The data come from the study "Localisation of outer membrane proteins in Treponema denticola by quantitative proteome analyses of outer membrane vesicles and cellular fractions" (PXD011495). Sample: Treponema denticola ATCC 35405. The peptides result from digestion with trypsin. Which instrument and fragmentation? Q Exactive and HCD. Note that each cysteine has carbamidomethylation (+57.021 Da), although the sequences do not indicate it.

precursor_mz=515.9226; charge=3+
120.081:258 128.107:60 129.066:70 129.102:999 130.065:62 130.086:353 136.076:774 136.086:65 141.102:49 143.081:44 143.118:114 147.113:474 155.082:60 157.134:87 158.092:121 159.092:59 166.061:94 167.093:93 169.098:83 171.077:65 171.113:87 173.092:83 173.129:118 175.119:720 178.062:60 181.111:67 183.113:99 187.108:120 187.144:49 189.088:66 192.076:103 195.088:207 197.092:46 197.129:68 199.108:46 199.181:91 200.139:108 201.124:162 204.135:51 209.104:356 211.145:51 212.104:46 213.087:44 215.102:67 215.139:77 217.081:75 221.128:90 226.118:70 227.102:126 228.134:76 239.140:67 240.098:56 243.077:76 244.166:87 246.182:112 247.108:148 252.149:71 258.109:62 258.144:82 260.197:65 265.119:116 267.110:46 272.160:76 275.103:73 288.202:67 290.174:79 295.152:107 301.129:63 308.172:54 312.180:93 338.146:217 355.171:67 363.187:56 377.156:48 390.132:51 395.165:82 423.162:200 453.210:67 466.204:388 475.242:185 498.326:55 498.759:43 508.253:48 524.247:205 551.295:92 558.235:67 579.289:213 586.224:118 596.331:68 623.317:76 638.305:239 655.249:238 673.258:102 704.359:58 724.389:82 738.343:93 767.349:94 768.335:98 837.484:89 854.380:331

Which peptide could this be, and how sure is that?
{"AHEQIISEYYHR": "99%"}

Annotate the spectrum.
- Imm-Y, 136.076
- y1-NH3, 158.092
- y1, 175.119
- a2, 181.111
- b2, 209.104
- y2-NH3, 295.152
- y2, 312.180
- b3, 338.146
- internal-HEQ-H2O, 377.156
- internal-HEQ, 395.165
- b4, 466.204
- y3, 475.242
- internal-HEQI, 508.253
- a5, 551.295
- b5, 579.289
- y4, 638.305
- y5, 767.349
- y6, 854.380

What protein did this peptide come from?
Alpha-1,4 glucan phosphorylase (glgP, Q73JK7), residues 766 to 777.

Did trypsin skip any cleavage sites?
There are none.